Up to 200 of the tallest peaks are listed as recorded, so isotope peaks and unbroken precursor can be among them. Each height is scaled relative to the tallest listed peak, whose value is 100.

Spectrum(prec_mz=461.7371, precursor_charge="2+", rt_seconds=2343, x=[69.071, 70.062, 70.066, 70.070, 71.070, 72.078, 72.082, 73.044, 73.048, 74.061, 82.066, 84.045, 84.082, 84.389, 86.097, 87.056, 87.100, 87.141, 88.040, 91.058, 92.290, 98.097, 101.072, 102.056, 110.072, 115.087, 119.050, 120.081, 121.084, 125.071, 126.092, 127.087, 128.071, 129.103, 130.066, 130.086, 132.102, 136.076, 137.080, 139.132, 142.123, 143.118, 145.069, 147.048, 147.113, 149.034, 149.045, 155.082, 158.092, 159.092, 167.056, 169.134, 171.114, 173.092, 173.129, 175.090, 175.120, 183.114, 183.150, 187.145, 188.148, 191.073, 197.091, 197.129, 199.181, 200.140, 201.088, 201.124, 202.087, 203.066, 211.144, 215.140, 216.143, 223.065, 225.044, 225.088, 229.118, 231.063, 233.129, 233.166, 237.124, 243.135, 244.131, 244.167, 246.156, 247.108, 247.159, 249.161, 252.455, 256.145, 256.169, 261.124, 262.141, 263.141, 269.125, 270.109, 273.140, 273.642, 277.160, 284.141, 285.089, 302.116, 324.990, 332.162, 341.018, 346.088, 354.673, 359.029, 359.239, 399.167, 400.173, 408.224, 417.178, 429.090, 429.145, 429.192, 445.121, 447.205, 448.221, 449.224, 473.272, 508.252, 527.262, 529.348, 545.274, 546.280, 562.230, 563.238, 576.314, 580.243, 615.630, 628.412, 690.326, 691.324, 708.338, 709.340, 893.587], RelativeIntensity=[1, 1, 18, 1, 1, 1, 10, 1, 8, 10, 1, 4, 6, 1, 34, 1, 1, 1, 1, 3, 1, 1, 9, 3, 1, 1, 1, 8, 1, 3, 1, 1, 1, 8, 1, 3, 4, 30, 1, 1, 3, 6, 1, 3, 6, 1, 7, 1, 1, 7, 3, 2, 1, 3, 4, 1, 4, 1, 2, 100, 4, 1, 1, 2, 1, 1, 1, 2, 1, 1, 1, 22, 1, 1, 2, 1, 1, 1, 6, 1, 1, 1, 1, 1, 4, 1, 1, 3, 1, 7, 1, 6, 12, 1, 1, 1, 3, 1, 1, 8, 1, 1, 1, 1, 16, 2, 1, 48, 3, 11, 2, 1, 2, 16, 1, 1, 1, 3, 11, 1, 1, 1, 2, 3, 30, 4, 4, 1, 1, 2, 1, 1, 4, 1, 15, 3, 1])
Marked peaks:
imm(P)	70.066
imm(P) 13C	71.070
a1	74.061
imm(K-NH3)	84.082
imm(L/I)	86.097
imm(L/I) 13C	87.100
imm(D)	88.040
y1-H2O	129.103
y1-NH3	130.086
imm(Y)	136.076
imm(Y) 13C	137.080
y1	147.113
imm(W)	159.092
a2	187.145
a2 13C	188.148
b2-H2O	197.129
b2	215.140
b2 13C	216.143
internal-YP-CO	233.129
y2-H2O	244.131
internal-PW-CO	256.145
internal-YP	261.124
y2	262.141
y2 13C	263.141
y4^2	273.140
y4^2 13C	273.642
internal-PW	284.141
internal-WD	302.116
y5^2	354.673
internal-PWD	399.167
internal-PWD 13C	400.173
internal-YPW	447.205
y3	448.221
y3 13C	449.224
y4-H2O	527.262
y4	545.274
y4 13C	546.280
internal-YPWD	562.230
internal-YPWD 13C	563.238
y5-H2O	690.326
y5-H2O 13C	691.324
y5	708.338
y5 13C	709.340
Proposed sequence: TLYPWDK
Probability: 99%
Other candidates: none found
Order taken from the database: T1-L2

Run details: This sample is of Fusarium graminearum origin. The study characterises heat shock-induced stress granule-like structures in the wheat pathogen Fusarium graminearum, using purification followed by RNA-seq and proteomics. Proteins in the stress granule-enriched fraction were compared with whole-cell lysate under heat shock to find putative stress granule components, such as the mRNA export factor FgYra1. Recorded for this sample: extract: stress granule-enriched fraction. Proteins were subjected to digestion with trypsin. The data come from Q Exactive.